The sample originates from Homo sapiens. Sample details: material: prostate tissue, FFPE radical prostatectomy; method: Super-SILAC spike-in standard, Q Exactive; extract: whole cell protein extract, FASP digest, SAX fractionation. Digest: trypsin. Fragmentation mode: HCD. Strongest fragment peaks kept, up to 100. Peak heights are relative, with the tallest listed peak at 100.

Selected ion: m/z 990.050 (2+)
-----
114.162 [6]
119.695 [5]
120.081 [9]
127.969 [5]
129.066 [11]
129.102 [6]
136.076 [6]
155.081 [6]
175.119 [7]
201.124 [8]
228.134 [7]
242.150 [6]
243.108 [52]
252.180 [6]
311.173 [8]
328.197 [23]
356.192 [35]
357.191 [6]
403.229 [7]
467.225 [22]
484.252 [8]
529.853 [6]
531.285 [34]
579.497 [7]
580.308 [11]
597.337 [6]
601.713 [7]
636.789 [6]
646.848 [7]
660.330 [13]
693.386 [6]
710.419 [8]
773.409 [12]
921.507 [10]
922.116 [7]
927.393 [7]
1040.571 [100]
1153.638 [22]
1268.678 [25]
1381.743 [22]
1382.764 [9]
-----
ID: GANIQLLDLPGIIEGAAQGK via the M+1 peak
Conf.: highly likely
Other contenders: none
Modifications: none | Chemical formula: C87H148N24O28 | Calculated mass: 1977.0895 Da | Cleavages seen: 12 of 19 | Protein: Developmentally-regulated GTP-binding protein 2 (DRG2, P55039) | Residues: 108-127 | Measured neutral mass: 1978.085 Da (M+1 peak) | Order not shown by the fragments: G1-A2, P10-I12, G15-A16, A17-K20
Fragment assignments:
mz,ion
129.066,b2
129.102,y1-H2O
155.081,int(PG)
228.134,int(NI)
242.150,int(IQ)
243.108,b3
328.197,a4
356.192,b4
403.229,y4
467.225,b5-NH3
484.252,b5
531.285,y6
580.308,b6-NH3
597.337,b6
660.330,y7
693.386,b7-NH3
710.419,b7
773.409,y8
921.507,b9-NH3
1040.571,y11
1153.638,y12
1268.678,y13